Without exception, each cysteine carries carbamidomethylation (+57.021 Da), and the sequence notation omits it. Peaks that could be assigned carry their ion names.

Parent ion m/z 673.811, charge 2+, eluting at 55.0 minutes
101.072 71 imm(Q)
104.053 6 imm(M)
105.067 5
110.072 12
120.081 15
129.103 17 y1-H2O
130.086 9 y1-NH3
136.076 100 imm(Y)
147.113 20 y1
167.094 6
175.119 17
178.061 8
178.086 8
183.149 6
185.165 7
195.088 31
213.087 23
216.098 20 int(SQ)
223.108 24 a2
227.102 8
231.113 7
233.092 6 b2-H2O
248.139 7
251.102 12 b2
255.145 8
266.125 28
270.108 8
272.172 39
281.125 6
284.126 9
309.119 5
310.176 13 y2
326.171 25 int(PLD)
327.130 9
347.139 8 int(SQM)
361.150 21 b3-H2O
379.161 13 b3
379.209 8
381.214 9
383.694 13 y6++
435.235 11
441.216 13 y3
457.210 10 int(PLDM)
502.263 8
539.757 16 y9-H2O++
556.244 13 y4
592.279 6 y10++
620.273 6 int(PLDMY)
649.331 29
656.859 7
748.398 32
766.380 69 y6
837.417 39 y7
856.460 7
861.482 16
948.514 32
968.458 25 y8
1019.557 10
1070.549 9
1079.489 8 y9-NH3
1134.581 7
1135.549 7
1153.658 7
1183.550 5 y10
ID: YSQMAPLDMYK 99%
Mods: none; Theoretical neutral mass: 1345.6046 Da; Share of listed intensity explained: 55%; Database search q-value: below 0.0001; From protein: Fumarate hydratase class I (fumB, Q1D7K8); Taxon: Myxococcus xanthus
Probably mixed in: GGPDASLVFTEPR, charge 2, m/z 673.34; its peaks: y1 175.119, y2 272.172, b4 327.130, y4 502.263, y5 649.331, y6 748.398, y7 861.482, y8 948.514, y9 1019.557, y10 1134.581

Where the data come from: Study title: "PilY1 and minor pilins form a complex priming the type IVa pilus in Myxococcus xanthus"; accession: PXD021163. Taxon: Myxococcus xanthus DK 1622. The sample: strain: DK1622 derivative. Protein digestion was performed with trypsin. Measurements were performed with Q Exactive as the instrument.